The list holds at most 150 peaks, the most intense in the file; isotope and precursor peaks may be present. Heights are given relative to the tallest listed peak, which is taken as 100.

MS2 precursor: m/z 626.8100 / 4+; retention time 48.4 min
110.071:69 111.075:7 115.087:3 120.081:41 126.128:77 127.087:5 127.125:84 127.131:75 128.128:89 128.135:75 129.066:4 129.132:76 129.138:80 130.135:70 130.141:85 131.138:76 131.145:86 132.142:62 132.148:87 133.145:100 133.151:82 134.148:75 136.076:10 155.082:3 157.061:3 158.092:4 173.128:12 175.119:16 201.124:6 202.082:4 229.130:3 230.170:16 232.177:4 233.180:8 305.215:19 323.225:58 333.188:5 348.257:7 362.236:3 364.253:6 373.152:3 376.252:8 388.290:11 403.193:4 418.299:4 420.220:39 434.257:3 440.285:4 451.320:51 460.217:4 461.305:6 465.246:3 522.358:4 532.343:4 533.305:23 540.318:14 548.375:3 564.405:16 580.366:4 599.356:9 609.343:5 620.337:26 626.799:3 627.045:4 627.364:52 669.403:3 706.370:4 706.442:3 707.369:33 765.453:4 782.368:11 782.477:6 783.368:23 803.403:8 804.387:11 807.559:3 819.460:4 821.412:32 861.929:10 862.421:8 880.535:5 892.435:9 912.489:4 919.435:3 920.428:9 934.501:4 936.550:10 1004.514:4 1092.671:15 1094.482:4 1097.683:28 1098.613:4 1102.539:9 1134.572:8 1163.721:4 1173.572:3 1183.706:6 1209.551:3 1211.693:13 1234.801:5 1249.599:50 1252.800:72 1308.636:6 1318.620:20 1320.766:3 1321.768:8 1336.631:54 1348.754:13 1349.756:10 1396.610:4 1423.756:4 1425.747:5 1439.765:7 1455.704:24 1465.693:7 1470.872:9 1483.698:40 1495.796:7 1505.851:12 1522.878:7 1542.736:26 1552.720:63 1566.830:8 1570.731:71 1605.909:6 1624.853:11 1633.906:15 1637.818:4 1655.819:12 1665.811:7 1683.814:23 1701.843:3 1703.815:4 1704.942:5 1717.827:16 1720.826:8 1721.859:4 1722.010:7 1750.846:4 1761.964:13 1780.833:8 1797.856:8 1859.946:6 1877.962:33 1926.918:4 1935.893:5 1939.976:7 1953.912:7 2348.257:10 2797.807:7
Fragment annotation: 175.119 is y1 +R | 333.188 is y3 +SA | 420.220 is y4 +S | 533.305 is y5 +I | 620.337 is y6 +S | 707.369 is y7 +S | 821.412 is y8 +N | 934.501 is y9 +L | 362.236 is b1 +(+304.21)-G | 461.305 is b2 +V | 1134.572 is b8 | 1249.599 is b9 +N(+0.98) | 1336.631 is b10 +S | 1483.698 is b11 +F | 1570.731 is b12 +S | 1683.814 is b13 +L | 1797.856 is b14 +N | 158.092 is y1-17 | 229.130 is y2-17 | 403.193 is y4-17 | 803.403 is y8-18 | 804.387 is y8-17 | 1318.620 is b10-18 | 1465.693 is b11-18 | 1552.720 is b12-18 | 1665.811 is b13-18 | 1780.833 is b14-17 | 1953.912 is b16-18 | 1308.636 is a10 | 1455.704 is a11 | 1542.736 is a12 | 1655.819 is a13 | 173.128 is SL-28 internal | 201.124 is SL internal | 202.082 is NS internal | 120.081 is F immonium | 305.215 is tag ion | 126.128 is reporter | 127.125 is reporter | 127.131 is reporter | 128.128 is reporter | 128.135 is reporter | 129.132 is reporter | 129.138 is reporter | 130.135 is reporter | 130.141 is reporter | 131.138 is reporter | 131.145 is reporter | 132.142 is reporter | 132.148 is reporter | 133.145 is reporter | 133.151 is reporter | 134.148 is reporter
Proposed sequence: (+304.21)-GVSGDREEN(+0.98)SFSLNSSISSAR (confidence 0.95)
Precursor mass error: -0.1 ppm | Share of listed intensity explained: 67% | Cleavages seen: 14 of 20 | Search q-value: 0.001 | From protein: Microtubule-associated protein 2 (Map2, P15146) | Taxon: Rattus norvegicus | Stretches of unproven order: S3-E8, S19-A20

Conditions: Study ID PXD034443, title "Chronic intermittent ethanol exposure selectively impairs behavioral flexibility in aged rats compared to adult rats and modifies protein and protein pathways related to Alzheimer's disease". Organism: Rattus norvegicus. Recorded for this sample: material: hippocampus; time: young adult (8 weeks old at start); tmt mix: ethanol gavage and water gavage rats; fraction: 14. The proteins were cleaved with trypsin. Data acquired on Q Exactive HF.